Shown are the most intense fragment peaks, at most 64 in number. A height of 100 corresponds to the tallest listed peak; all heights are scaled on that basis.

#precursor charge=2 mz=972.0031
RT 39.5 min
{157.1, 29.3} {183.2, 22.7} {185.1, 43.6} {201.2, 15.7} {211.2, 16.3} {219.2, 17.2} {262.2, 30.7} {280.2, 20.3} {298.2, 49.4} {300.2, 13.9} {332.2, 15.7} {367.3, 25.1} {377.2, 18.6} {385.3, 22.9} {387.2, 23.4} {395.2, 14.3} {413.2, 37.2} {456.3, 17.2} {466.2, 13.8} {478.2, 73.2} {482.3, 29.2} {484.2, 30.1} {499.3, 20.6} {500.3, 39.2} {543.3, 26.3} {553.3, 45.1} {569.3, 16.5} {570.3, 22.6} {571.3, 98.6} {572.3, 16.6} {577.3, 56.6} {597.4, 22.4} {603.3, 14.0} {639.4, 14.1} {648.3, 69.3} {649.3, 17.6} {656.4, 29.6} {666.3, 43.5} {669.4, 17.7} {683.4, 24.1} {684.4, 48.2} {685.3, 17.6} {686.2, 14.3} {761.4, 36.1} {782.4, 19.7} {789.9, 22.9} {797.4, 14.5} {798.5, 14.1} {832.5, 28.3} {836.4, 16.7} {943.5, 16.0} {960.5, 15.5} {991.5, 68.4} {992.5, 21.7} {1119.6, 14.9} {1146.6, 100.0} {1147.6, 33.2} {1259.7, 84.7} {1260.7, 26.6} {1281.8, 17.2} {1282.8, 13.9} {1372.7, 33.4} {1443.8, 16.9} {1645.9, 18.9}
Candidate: SPLSDAILGEQALAVTDDK
Confidence: 0.99
Calculated monoisotopic mass: 1941.9895 Da | Precursor mass error: +1.1 ppm | Explained intensity: 68% | Bond coverage: 15 of 18 | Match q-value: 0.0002 | Precursor neutral mass: 1941.992 Da | Order taken from the database: S1-P2, G9-E10, D18-K19
Peak annotations:
{157.1, 29.3} [a2] {183.2, 22.7} [unknown] {185.1, 43.6} [b2] {201.2, 15.7} [unknown] {211.2, 16.3} [unknown] {219.2, 17.2} [unknown] {262.2, 30.7} [y2] {280.2, 20.3} [b3-H2O] {298.2, 49.4} [b3] {300.2, 13.9} [unknown] {332.2, 15.7} [unknown] {367.3, 25.1} [b4-H2O] {377.2, 18.6} [y3] {385.3, 22.9} [b4] {387.2, 23.4} [unknown] {395.2, 14.3} [unknown] {413.2, 37.2} [unknown] {456.3, 17.2} [unknown] {466.2, 13.8} [unknown] {478.2, 73.2} [y4] {482.3, 29.2} [b5-H2O] {484.2, 30.1} [unknown] {499.3, 20.6} [unknown] {500.3, 39.2} [b5] {543.3, 26.3} [a6] {553.3, 45.1} [b6-H2O] {569.3, 16.5} [unknown] {570.3, 22.6} [unknown] {571.3, 98.6} [b6] {572.3, 16.6} [b6 M+1] {577.3, 56.6} [y5] {597.4, 22.4} [unknown] {603.3, 14.0} [unknown] {639.4, 14.1} [unknown] {648.3, 69.3} [y6] {649.3, 17.6} [y6 M+1] {656.4, 29.6} [a7] {666.3, 43.5} [b7-H2O] {669.4, 17.7} [unknown] {683.4, 24.1} [unknown] {684.4, 48.2} [b7] {685.3, 17.6} [b7 M+1] {686.2, 14.3} [unknown] {761.4, 36.1} [y7] {782.4, 19.7} [unknown] {789.9, 22.9} [unknown] {797.4, 14.5} [b8] {798.5, 14.1} [unknown] {832.5, 28.3} [y8] {836.4, 16.7} [b9-H2O] {943.5, 16.0} [y9-NH3] {960.5, 15.5} [y9] {991.5, 68.4} [unknown] {992.5, 21.7} [unknown] {1119.6, 14.9} [unknown] {1146.6, 100.0} [y11] {1147.6, 33.2} [y11 M+1] {1259.7, 84.7} [y12] {1260.7, 26.6} [y12 M+1] {1281.8, 17.2} [unknown] {1282.8, 13.9} [unknown] {1372.7, 33.4} [y13] {1443.8, 16.9} [y14] {1645.9, 18.9} [y16]

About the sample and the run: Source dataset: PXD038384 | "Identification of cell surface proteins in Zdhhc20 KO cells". Sample organism: Mus musculus. Sample details: material: pancreatic cancer cells; genotype: wild type (parental); extract: cell surface biotinylation enrichment. The proteins were cleaved with trypsin. For these measurements the instrument was Orbitrap Fusion Lumos and fragmentation was done by HCD. Fragment m/z values are accurate only to about 0.5.